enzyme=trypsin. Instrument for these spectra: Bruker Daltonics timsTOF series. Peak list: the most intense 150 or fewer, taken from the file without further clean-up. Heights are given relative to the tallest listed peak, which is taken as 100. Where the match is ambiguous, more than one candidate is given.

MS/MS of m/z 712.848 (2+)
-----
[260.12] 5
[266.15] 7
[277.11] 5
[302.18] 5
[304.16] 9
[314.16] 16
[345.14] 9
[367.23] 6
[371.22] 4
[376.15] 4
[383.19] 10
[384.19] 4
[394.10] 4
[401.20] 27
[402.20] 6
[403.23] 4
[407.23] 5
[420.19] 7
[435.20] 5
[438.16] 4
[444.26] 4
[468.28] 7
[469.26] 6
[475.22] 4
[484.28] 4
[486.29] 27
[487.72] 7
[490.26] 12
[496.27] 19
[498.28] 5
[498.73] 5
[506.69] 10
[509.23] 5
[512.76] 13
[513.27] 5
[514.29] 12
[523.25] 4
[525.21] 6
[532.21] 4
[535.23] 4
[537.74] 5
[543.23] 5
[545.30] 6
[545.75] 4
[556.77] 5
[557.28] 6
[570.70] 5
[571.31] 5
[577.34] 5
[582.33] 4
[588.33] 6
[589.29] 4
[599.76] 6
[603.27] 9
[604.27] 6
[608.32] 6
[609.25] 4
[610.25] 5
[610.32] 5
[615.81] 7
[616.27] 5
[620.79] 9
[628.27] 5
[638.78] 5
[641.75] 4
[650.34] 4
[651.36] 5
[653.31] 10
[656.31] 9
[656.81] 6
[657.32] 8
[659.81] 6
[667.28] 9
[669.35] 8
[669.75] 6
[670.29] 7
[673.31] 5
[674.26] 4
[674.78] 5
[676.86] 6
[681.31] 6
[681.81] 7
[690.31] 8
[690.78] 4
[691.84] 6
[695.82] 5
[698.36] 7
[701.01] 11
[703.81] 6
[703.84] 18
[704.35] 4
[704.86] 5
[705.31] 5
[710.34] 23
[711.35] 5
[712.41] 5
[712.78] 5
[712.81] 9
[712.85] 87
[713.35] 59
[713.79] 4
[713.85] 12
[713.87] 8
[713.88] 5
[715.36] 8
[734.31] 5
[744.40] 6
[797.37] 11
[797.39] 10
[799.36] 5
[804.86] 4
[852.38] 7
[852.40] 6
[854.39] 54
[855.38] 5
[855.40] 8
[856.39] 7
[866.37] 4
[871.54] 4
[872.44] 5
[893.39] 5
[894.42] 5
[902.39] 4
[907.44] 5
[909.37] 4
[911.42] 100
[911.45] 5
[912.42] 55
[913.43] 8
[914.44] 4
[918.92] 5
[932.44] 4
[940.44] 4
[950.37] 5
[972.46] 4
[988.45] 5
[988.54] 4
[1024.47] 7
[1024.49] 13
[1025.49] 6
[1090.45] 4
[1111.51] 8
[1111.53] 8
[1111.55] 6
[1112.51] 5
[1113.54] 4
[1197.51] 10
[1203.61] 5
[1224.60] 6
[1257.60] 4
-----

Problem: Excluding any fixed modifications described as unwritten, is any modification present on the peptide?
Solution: None to report.

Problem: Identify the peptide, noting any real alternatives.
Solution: IAESLGGSGYSVER
Confidence: 0.99

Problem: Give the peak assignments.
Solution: 911.42 (y9) | 712.85 (p^2) | 713.35 (p^2+i) | 912.42 (y9+i) | 854.39 (y8) | 486.29 (a5) | 401.20 (b4) | 710.34 (y6) | 496.27 (b5-H2O) | 703.84 (p-H2O^2) | 512.76 (y10^2) | 1024.49 (y10) | 514.29 (b5) | 490.26 (y4) | 713.85 (p^2+2i) | 797.37 (y7) | 653.31 (y5) | 383.19 (b4-H2O) | 656.31 (y13^2) | 620.79 (y12^2) | 304.16 (y2) | 1111.53 (y11) | 855.40 (y8+i) | 715.36 (b8) | 657.32 (y13^2+2i) | 402.20 (b4+i) | 1025.49 (y10+i) | 656.81 (y13^2+i) | 610.32 (b7-H2O) | 711.35 (y6+i) | 571.31 (b6) | 384.19 (b4-H2O+i) | 403.23 (y3) | 704.35 (p-H2O^2+i)

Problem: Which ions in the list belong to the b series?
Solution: b4, b5, b6 and b8.

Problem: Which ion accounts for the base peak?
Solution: The ion y9 accounts for m/z 911.42: the last 9 residues (GGSGYSVER), charge 1+.

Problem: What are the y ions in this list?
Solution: y2, y3, y4, y5, y6, y7, y8, y9, y10, y11, y12 and y13.